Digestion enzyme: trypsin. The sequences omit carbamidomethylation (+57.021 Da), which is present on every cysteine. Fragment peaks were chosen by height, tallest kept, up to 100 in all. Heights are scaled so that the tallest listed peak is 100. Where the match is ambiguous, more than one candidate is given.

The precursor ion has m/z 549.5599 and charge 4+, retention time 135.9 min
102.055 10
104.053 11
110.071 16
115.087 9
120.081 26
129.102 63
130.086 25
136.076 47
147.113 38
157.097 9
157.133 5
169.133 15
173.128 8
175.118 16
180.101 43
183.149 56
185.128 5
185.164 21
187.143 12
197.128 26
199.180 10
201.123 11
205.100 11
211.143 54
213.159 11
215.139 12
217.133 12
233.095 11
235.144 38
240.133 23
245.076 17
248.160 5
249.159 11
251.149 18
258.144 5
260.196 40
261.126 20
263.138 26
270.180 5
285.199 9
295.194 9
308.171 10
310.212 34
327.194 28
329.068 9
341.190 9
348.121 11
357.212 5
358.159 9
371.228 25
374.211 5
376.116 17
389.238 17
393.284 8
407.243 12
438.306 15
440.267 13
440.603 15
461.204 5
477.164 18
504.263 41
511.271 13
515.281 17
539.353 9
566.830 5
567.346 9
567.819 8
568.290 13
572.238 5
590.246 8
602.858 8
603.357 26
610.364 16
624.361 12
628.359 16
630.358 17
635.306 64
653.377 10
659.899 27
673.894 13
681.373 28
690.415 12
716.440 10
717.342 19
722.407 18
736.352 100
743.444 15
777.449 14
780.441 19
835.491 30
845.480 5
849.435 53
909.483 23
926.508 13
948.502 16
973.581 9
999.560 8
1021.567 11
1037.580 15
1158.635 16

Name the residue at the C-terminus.
Lysine [K].

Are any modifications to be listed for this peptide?
Yes, the following: oxidation on M2.

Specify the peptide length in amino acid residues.
Peptide length = 19 residues.

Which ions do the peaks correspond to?
imm. E at 102.055, imm. M at 104.053, imm. H at 110.071, y1-H2O at 129.102, y1-NH3 at 130.086, y1 at 147.113, b2-CH4SO at 197.128, y2 at 260.196, b2 at 261.126, int GLV at 270.180, int IHG at 308.171, b3-CH4SO at 310.212, b6^2+ at 341.190, int TMD at 348.121, int VEK at 357.212, int DEL at 358.159, y3-H2O at 371.228, b3 at 374.211, int MDE at 376.116, y3 at 389.238, int KPIV at 438.306, int LTMD at 461.204, int TMDE at 477.164, y4 at 504.263, b4 at 511.271, b10^2+ at 567.819, b5 at 568.290, b11^2+ at 624.361, y5 at 635.306, a6 at 653.377, b12^2+ at 673.894, b6 at 681.373, b7-CH4SO at 716.440, y6 at 736.352, b7 at 780.441, b8-CH4SO at 845.480, y7 at 849.435, b8 at 909.483, y8 at 948.502, b9-CH4SO at 973.581, b9 at 1037.580, y10 at 1158.635

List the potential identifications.
1. LM(ox)IHGLVEKPIVLTMDELK (0.99)

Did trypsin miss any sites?
No missed cleavages.

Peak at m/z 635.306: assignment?
m/z: 635.306 | Ion: y5 | Description: the last 5 residues (MDELK), charge 1+

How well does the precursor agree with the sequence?
With a calculated m/z of 549.5599, the error comes to 0.0 ppm.